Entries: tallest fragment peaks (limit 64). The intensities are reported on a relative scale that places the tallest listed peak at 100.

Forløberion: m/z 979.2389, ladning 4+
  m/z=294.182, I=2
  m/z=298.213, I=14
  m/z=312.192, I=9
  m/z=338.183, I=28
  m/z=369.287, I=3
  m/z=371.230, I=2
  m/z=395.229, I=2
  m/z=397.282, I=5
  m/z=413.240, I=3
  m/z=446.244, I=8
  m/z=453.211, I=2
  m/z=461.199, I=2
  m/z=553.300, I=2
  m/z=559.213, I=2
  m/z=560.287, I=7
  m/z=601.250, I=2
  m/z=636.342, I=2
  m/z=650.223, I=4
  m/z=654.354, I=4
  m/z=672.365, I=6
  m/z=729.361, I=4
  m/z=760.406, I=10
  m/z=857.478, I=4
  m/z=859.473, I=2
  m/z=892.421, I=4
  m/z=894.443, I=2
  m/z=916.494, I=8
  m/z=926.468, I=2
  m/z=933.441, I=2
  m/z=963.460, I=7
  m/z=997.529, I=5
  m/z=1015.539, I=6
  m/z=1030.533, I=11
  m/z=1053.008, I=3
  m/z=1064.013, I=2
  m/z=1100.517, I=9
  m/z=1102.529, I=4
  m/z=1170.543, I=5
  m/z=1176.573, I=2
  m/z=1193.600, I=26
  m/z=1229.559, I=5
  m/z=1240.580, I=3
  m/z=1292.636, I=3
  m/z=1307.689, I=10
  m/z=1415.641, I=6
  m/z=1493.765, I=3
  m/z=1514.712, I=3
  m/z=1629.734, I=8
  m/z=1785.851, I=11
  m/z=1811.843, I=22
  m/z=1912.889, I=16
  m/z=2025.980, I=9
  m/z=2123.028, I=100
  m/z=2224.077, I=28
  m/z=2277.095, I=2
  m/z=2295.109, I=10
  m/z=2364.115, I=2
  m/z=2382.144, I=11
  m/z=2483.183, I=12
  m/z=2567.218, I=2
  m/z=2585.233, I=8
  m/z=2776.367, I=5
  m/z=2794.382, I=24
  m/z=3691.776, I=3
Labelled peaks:
y2 338.183
y14-H2O 1811.843
b3 298.213
y19-H2O 2382.144
y8 1100.517
internal-TPL 312.192
y12 1629.734
y7 963.460
y10 1415.641
b11 1015.539
b11-H2O 997.529
y9 1229.559
b4 397.282
b9 857.478
y6 892.421
y5 729.361
y11 1514.712
a4 369.287
internal-TPLT 413.240
internal-TPL-H2O 294.182
y3 453.211
internal-AIVS 371.230
Proposed peptides:
  LAIVSTSNAGTPLTTSATPLM(cam)TVDVWEHAYYIDYR, probability 30%
Observed mass: 3912.926 Da

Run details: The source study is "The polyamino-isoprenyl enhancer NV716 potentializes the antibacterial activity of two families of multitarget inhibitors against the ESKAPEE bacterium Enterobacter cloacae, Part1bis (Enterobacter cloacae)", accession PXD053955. Origin (species): Enterobacter cloacae. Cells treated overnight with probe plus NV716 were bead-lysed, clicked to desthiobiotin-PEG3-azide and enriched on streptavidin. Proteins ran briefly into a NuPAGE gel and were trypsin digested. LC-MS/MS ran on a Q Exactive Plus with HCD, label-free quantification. Proteolysis was carried out with trypsin. The instrument was Q Exactive Plus. Where isotope peaks gave a fragment's charge, it was converted to its singly charged m/z.